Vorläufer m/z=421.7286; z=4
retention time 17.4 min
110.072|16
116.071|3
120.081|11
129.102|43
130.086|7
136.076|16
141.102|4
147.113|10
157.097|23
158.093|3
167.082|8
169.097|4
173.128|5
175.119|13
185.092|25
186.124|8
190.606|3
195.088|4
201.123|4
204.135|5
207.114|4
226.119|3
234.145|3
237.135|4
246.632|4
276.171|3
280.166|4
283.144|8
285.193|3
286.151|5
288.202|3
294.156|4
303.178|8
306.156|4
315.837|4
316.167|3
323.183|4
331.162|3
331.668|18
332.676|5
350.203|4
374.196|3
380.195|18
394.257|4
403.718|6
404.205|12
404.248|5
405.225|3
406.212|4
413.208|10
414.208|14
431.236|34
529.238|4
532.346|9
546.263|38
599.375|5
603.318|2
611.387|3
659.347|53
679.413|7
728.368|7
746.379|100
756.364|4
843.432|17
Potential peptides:
1. KGHVSFK[Carbamidomethyl]PSLDQQR [50%]
2. KGH[Carbamidomethyl]VSFKPSLDQQR [10%]
Ion assignments, taking the likeliest candidate: H immonium = 110.072, F immonium = 120.081, internal-PS-CO = 157.097, y1-NH3+ = 158.093, internal-PS-H2O = 167.082, b2-NH3+ = 169.097, internal-SL-CO = 173.128, y1+ = 175.119, internal-PS = 185.092, b2+ = 186.124, internal-GH = 195.088, internal-SL = 201.123, internal-HV = 237.135, b5-NH3++ = 246.632, y2-NH3+ = 286.151, internal-GHV = 294.156, y2+ = 303.178, b3-NH3+ = 306.156, b3+ = 323.183, b4-NH3+ = 405.225, y3-NH3+ = 414.208, y3+ = 431.236, y4-NH3+ = 529.238, y4+ = 546.263, y5+ = 659.347, y6-H2O+ = 728.368, y6+ = 746.379, y7+ = 843.432

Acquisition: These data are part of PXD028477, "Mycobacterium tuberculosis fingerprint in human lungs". Species in the dataset: Homo sapiens and Mycobacterium tuberculosis H37Rv. Conditions of this sample: material: exhaled breath condensate; extract: total protein, trypsin digest. Protease: trypsin. Instrument for these spectra: Q Exactive HF-X.